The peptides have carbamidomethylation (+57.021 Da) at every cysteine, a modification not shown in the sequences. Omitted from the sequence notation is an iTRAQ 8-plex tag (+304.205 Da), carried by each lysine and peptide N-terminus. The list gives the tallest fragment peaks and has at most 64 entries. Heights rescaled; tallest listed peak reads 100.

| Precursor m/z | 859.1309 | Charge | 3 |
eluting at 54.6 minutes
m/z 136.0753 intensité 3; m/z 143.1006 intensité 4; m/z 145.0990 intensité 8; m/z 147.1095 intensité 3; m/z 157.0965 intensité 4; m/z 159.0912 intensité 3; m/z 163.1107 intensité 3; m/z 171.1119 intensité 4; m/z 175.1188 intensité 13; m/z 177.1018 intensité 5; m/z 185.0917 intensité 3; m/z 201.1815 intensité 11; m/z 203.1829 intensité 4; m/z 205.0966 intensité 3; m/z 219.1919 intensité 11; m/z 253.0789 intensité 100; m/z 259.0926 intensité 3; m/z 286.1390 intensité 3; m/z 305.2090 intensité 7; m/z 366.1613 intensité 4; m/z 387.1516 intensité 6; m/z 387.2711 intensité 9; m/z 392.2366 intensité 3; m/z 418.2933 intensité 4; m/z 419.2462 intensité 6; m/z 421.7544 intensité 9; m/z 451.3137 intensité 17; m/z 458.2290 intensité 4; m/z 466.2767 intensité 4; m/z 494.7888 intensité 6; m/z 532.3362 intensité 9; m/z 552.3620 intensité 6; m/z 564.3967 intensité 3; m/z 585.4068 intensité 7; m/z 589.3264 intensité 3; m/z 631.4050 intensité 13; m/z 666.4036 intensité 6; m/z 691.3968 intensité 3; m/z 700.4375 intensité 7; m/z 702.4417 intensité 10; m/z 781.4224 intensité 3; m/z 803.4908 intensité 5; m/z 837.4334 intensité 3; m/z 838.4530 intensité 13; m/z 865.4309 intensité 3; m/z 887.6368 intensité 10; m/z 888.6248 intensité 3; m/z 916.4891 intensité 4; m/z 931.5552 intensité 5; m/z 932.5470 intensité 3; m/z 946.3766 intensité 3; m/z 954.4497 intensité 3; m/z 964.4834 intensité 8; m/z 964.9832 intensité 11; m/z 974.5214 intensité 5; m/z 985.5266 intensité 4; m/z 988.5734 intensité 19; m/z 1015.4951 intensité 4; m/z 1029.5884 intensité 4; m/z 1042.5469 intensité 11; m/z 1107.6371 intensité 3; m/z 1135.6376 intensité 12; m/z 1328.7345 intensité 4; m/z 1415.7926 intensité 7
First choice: NIVATGAGFIDGLGFGDNTK [99%]
Elemental formula: C101[13C]14H183N29[15N]2O35 | Matched intensity: 34%
Ion assignments:
m/z 286.1390: int(IDG)
m/z 305.2090: cleaved tag
m/z 451.3137: y1
m/z 532.3362: b2
m/z 552.3620: y2
m/z 631.4050: b3
m/z 666.4036: y3
m/z 702.4417: b4
m/z 781.4224: y4
m/z 803.4908: b5
m/z 838.4530: y5
m/z 931.5552: b7
m/z 964.4834: y17-NH3++
m/z 964.9832: y17-NH3++ isotope
m/z 985.5266: y6
m/z 988.5734: b8
m/z 1042.5469: y7
m/z 1107.6371: a9
m/z 1135.6376: b9

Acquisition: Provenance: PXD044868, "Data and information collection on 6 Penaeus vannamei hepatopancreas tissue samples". The sample analysed here came from Penaeus vannamei. Recorded for this sample: material: hepatopancreas; treatment: white spot syndrome virus infection; time: 12 h post infection. Digestion was done with trypsin. The spectra were recorded on Q Exactive HF.